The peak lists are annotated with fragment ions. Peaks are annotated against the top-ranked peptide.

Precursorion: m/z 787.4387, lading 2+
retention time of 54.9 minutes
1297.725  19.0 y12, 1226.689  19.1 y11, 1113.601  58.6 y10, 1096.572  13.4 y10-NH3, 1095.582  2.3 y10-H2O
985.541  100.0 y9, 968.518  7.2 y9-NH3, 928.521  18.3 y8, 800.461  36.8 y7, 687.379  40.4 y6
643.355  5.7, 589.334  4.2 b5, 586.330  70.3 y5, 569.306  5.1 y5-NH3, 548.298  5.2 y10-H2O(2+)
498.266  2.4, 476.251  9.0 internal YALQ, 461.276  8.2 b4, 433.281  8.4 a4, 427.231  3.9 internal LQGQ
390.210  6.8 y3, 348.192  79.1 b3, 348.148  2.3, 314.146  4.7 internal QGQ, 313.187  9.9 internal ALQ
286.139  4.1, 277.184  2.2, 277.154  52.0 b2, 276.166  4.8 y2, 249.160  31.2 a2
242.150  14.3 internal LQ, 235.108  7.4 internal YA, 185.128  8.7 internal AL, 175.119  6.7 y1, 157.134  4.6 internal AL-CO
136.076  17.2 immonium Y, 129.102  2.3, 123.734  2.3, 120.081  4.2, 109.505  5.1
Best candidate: IYALQGQLTPVNTR, 99%
PTMs: none | Molecular formula: C70H116N20O21 | Monoisotopic mass: 1572.8624 Da | Mass error: +0.3 ppm | Backbone bonds with an ion: 11 of 13 | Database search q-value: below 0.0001 | Protein: Cyclic nucleotide-binding protein (Pden_4553, A1BAS2) | Location: 506-519 | Protein's organism: Paracoccus denitrificans | Precursor neutral mass: 1572.863 Da | Order taken from the database: I1-Y2, P10-V11

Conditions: Sample from Paracoccus denitrificans SD1. The protease here was trypsin. Instrument: Orbitrap Exploris 480; fragmentation: HCD.